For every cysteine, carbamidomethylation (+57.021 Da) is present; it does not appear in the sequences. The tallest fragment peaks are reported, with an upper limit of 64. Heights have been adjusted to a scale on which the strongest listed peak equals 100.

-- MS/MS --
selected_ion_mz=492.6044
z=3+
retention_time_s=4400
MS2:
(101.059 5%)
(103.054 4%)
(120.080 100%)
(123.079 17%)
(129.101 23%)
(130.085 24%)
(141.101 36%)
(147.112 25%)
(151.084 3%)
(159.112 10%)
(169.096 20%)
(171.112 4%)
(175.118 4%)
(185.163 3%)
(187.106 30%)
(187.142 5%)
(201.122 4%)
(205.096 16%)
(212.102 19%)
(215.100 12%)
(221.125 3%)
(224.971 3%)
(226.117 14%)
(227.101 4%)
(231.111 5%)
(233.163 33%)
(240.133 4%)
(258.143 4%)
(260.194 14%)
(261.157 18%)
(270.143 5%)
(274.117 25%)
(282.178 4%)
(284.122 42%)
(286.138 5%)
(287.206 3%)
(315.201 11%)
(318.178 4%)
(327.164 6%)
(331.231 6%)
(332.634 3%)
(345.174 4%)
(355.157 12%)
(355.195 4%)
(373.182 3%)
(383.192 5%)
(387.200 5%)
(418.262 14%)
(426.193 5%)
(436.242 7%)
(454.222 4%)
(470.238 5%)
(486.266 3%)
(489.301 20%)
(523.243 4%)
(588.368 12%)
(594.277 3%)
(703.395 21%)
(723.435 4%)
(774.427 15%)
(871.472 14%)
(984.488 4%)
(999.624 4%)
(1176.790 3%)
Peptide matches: {"LFGSVTPADVASAIK": 0.99}
Mods: none | Formula: C67H110N16O21 | Calculated monoisotopic mass: 1474.8031 Da | Backbone bonds with an ion: 11 of 14 | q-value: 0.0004 | Source protein: Large ribosomal subunit protein bL9 (rplI, Q9X8U5) | Protein's organism: Streptomyces coelicolor
Matched peaks:
  147.112 y1
  260.194 y2
  331.231 y3
  418.262 y4
  489.301 y5
  588.368 y6
  703.395 y7
  774.427 y8
  871.472 y9
  436.242 y9++
  261.157 b2
  318.178 b3
  129.101 y1-H2O
  130.085 y1-NH3
  201.122 y4-NH3++
  387.200 b4-H2O
  486.266 b5-H2O
  233.163 a2
  141.101 internal PA-CO
  159.112 internal SV-CO
  169.096 internal PA
  171.112 internal VA
  187.106 internal SV
  205.096 internal FG
  215.100 internal DV
  240.133 internal VAS-H2O
  258.143 internal VAS
  270.143 internal TPA
  284.122 internal PAD
  286.138 internal ADV
  345.174 internal GSVT
  454.222 internal PADVA
  120.080 imm(F)

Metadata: The origin of the sample is Streptomyces coelicolor A3(2). Conditions of this sample: strain: A3(2); material: 70S ribosome fraction; genotype: wblC deletion mutant; treatment: tetracycline; dose: 0.25 µg/ml; time: 2 h. Digested with trypsin. Spectra from Q Exactive, fragmentation method HCD.